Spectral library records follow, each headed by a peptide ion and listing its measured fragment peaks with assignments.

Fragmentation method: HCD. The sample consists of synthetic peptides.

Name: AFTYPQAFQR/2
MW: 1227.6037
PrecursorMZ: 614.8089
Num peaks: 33
120.081 37 imm. F
136.076 24 imm. Y
175.119 19 y1
191.118 151 a2
219.113 169 b2
237.123 67 internal-TY-CO
247.108 19 internal-TY-H2O
265.118 41 internal-TY
275.139 11
302.150 174 b3-H2O
303.177 15 y2
320.160 249 b3
373.700 325 y6++
394.176 11
420.191 14
437.218 95
450.246 30 y3
455.231 156 y7++
465.213 156 b4-H2O
483.223 26 b4
496.751 65 y8-H2O++
505.756 31 y8++
521.283 29 y4
546.267 11
570.285 18 y9-H2O++
579.290 18 y9++
605.327 12
605.803 180 p-H2O++
649.341 36 y5
729.367 10 y6-NH3
746.394 999 y6
909.457 146 y7
1010.505 198 y8
ID confidence: 99%

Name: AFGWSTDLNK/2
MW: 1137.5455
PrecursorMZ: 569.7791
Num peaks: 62
120.081 118 imm. F
125.979 11
129.102 30 y1-H2O
147.113 55 y1
150.105 12
159.092 64 imm. W
176.752 12
191.118 519 a2
201.124 43
203.102 27
219.113 374 b2
244.107 48 internal-GW
250.670 20
261.156 29 y2
276.134 134 b3
301.128 36
309.173 31
370.928 22
374.240 37 y3
399.227 27
403.715 30
432.219 28 y7++
434.217 164 a4
446.236 24
451.719 54 y8-H2O++
455.241 39
456.243 174
460.253 47
460.728 68 y8++
462.216 87 b4
467.222 27
478.124 24
489.269 56 y4
502.240 22
513.229 24
530.287 31
530.796 32
534.258 177 y9++
539.259 57
541.328 213
545.951 26
549.237 40 b5
551.317 33
551.764 26
552.283 22
554.289 41
560.300 64
560.780 182 p-H2O++
563.617 28
580.318 23
590.313 134 y5
635.667 24
650.298 22 b6
677.348 444 y6
837.515 23
859.440 30
863.428 153 y7
878.410 39 b8
891.462 29
902.443 26 y8-H2O
920.446 999 y8
992.437 27 b9
ID confidence: 99%